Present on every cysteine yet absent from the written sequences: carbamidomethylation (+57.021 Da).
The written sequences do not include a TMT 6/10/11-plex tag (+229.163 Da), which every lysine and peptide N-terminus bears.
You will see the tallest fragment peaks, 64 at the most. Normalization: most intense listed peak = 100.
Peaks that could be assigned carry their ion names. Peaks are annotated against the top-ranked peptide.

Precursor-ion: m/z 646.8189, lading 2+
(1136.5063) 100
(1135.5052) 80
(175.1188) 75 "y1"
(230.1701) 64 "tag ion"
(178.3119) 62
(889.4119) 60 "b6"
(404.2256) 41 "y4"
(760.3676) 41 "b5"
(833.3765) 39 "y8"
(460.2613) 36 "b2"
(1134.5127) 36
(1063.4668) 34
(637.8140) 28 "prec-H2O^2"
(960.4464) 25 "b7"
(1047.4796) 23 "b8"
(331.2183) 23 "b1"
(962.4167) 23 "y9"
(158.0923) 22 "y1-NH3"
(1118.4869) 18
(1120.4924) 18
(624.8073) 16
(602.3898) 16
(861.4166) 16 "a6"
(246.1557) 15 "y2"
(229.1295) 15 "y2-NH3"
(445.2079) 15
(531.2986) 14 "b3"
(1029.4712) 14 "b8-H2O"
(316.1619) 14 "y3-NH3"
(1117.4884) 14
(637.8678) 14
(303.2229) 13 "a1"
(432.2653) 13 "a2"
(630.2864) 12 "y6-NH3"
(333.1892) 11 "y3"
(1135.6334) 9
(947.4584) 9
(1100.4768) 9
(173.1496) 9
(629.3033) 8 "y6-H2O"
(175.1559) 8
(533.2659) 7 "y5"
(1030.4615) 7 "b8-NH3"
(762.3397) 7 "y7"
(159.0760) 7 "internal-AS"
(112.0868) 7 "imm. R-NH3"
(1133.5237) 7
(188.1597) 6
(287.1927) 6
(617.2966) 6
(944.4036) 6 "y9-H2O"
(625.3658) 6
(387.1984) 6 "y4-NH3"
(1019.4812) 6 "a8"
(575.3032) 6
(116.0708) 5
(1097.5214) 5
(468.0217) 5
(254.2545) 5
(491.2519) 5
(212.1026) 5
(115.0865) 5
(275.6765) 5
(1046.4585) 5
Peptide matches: {"TEADNEASAR": "99%"}
Calculated monoisotopic mass: 1291.6207 Da; Mass error: +2.0 ppm; Bond coverage: 8 of 9; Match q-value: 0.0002; Residues the ladder does not order: D4-N5

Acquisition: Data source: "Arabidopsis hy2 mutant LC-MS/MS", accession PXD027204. Organism of origin: Arabidopsis thaliana. Sample details: strain: Col-4; material: seedlings; genotype: wild type; medium: half-strength Murashige and Skoog, 1% sucrose, agar; fraction: 5. The enzyme used for digestion was trypsin. Fragmentation was carried out by HCD, with Orbitrap Fusion Lumos as the instrument.